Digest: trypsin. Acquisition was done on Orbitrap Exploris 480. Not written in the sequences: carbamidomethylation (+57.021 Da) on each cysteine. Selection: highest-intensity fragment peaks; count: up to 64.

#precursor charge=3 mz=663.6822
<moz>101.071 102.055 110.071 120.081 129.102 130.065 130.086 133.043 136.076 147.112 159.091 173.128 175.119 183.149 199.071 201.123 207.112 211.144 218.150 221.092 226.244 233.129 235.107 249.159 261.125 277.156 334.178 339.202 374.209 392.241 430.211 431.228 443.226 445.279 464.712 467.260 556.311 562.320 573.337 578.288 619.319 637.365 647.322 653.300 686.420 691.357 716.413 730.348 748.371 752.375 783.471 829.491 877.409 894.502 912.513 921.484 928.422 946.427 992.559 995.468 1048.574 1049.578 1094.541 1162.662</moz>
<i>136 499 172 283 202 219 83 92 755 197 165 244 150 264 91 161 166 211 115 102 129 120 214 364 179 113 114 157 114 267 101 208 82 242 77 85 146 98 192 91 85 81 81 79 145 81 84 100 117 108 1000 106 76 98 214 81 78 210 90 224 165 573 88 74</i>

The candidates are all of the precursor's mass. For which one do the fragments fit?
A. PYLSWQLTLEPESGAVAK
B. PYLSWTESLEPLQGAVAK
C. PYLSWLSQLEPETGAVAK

Candidate B, PYLSWTESLEPLQGAVAK.

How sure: 0.99
Peak labels: Imm-Q at 101.071 | Imm-E at 102.055 | y1-18 at 129.102 | y1-17 at 130.086 | Imm-Y at 136.076 | y1 at 147.112 | Imm-W at 159.091 | internal-PL-28 at 183.149 | y2-17 at 201.123 | internal-PL at 211.144 | y2 at 218.150 | a2 at 233.129 | internal-YL-28 at 249.159 | b2 at 261.125 | internal-YL at 277.156 | internal-PLQ at 339.202 | b3 at 374.209 | y8^2 at 392.241 | b4-18 at 443.226 | y5 at 445.279 | internal-PLQGA at 467.260 | y6-17 at 556.311 | y6 at 573.337 | b5 at 647.322 | y7 at 686.420 | b6-18 at 730.348 | b6 at 748.371 | y8 at 783.471 | b7 at 877.409 | y9-18 at 894.502 | y9 at 912.513 | b8-18 at 946.427